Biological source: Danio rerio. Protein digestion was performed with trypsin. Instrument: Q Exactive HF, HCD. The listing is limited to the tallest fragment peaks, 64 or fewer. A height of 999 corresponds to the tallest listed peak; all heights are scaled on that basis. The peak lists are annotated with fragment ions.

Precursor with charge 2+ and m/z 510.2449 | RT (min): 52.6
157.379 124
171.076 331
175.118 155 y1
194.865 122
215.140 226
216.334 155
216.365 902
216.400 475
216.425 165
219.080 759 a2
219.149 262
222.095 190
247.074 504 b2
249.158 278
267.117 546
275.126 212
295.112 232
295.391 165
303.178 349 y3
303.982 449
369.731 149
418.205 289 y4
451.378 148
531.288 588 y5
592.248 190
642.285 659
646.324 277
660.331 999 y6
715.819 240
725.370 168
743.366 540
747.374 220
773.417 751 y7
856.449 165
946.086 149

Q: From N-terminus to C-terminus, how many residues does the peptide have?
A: It has 9 residues.

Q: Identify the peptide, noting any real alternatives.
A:
- DMIELDAGR 99%

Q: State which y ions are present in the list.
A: y1, y3, y4, y5, y6 and y7.

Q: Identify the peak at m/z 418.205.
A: The peak at m/z 418.205 comes from y4, that is, the last 4 residues (DAGR), charge 1+.